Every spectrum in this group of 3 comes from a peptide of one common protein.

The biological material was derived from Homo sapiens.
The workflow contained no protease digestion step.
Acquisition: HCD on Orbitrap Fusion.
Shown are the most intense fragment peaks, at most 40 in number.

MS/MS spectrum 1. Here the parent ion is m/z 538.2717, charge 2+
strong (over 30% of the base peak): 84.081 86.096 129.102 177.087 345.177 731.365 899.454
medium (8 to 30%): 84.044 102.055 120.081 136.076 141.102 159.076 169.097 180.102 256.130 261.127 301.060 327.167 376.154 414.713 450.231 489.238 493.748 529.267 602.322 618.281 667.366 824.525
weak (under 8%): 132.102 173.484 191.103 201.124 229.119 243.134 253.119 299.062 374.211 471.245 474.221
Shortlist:
1. LM(ox)LDLEPASA	99%
Fragment matches: b6 (731.365), y2 (177.087), imm. L/I (86.096), y4 (345.177), b8 (899.454), int. PA (169.097), parent-H2O 2+ (529.267), b2 (261.127), b4 (489.238), int. PAS (256.130), b5 (602.322), y4-H2O (327.167), int. PA-CO (141.102), y2-H2O (159.076), int. M(ox)LD (376.154), b6-CH4SO (667.366), imm. E-H2O (84.044), imm. E (102.055), int. LD-CO (201.124), int. LE (243.134), int. LD (229.119), y5 (474.221), b3 (374.211), int. LDLE (471.245)

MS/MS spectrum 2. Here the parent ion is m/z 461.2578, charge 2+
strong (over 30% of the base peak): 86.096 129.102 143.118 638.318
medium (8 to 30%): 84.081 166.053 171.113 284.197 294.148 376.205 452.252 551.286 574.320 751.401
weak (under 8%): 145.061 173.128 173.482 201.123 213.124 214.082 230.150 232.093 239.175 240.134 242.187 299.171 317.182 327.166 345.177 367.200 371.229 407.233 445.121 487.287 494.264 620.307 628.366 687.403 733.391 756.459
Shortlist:
1. GLLSGSIKM(ox)	99%
Fragment matches: imm. L/I (86.096), y6 (638.318), a2 (143.118), b2 (171.113), y5 (551.286), y7 (751.401), y7 2+ (376.205), y2 (294.148), b3 (284.197), y1 (166.053), imm. K-NH3 (84.081), parent-H2O 2+ (452.252), y6-CH4SO (574.320), b4 (371.229), y2-CH4SO (230.150), int. LS (201.123), int. SGS (232.093), int. LS-CO (173.128), int. LSGS (345.177), y7-CH4SO (687.403), y3 (407.233), int. IK (242.187), b8 (756.459), y4 (494.264), y5-CH4SO (487.287), y7-H2O 2+ (367.200), y6-H2O (620.307), b7 (628.366), int. SGS-H2O (214.082), y7-H2O (733.391), int. SG (145.061)

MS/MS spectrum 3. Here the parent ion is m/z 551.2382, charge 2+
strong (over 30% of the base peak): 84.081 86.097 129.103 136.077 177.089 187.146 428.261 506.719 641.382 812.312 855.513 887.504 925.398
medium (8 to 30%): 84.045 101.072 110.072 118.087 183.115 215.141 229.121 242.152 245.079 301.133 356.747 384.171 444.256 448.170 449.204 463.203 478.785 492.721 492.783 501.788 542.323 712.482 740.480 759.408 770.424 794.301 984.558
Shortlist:
1. YM(ox)HYSNISA	98%
Fragment matches: imm. L/I (86.097), b7 (925.398), y2 (177.089), b8 2+ (506.719), imm. Y (136.077), b6 (812.312), imm. H (110.072), b7 2+ (463.203), b3 (448.170), b3-CH4SO (384.171), b6-H2O (794.301)
Probably mixed in: TLKRQLDEV, charge 2, m/z 551.32; its peaks: y1 (118.087), b2 (215.141), y6 (759.408), b7 (855.513), y7 (887.504), b8 (984.558)

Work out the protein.
Tensin-1 (TNS1, Q9HBL0).